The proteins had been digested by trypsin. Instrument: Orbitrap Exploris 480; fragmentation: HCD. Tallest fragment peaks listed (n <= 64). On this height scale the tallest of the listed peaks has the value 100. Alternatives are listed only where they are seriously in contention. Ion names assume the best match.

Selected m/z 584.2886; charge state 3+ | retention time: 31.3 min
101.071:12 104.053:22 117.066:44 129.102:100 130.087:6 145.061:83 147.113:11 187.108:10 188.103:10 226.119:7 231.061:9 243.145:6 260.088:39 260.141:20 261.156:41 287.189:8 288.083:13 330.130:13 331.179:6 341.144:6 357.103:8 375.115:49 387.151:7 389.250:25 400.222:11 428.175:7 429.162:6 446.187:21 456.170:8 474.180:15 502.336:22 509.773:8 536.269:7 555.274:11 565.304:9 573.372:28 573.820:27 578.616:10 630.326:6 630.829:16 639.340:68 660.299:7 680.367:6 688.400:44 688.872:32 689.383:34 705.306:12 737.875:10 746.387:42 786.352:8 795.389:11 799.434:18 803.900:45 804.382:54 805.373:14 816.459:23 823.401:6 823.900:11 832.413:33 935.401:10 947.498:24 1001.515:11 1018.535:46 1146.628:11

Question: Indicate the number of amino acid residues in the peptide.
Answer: 16 residues.

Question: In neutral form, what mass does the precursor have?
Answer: 1749.844 Da = 3 × (m/z − 1.00728).

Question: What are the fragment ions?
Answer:
y1 +K: 147.113
y2 +N: 261.156
y3 +K: 389.250
y4 +L: 502.336
y5 +A: 573.372
y5^2: 287.189
y6 +D: 688.400
y7 +Q: 816.459
y8 +M: 947.498
y9 +A: 1018.535
y9^2: 509.773
y10 +K: 1146.628
y10^2: 573.820
y11^2 +M: 639.340
y12^2 +V: 688.872
y13^2 +D: 746.387
y14^2 +D: 803.900
y14^3: 536.269
y15^2 +G: 832.413
y15^3: 555.274
b2 +SG: 145.061
b3 +D: 260.088
b4 +D: 375.115
b5 +V: 474.180
b9: 935.401
y1-H2O: 129.102
y1-NH3: 130.087
y2-H2O: 243.145
y7-NH3: 799.434
y7-NH3^2: 400.222
y9-NH3: 1001.515
y10-NH3^2: 565.304
y11-NH3^2: 630.829
y13-NH3^2: 737.875
y14-NH3^2: 795.389
y15-H2O^2: 823.401
y15-NH3^2: 823.900
b4-H2O: 357.103
b5-H2O: 456.170
b8-H2O: 786.352
a2: 117.066
a5: 446.187
p-NH3^3: 578.616
int(DD): 231.061
int(MK): 260.141
int(GDD): 288.083
int(DDV): 330.130
int(MKA): 331.179
int(GDDV): 387.151
Q immonium: 101.071
M immonium: 104.053

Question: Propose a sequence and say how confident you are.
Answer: SGDDVMKAMQDALKNK, 0.99